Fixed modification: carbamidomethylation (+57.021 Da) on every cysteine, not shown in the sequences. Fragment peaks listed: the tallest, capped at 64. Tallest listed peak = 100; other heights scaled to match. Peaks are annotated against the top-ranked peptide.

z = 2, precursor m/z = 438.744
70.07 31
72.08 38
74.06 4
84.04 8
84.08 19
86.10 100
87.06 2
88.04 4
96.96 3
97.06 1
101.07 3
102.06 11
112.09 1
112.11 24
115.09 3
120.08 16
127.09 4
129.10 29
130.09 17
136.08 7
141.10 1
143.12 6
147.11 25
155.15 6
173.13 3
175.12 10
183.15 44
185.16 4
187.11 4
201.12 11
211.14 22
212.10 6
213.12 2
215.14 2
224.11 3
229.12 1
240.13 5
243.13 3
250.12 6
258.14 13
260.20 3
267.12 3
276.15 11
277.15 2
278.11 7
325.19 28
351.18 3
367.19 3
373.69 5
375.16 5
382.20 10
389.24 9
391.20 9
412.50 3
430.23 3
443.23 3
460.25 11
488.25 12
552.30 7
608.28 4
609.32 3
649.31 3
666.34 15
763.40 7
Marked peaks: no ion series assigned
Call: unidentified

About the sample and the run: The sample was sourced from Homo sapiens. Digest: trypsin. Run on Q Exactive, fragmented with HCD.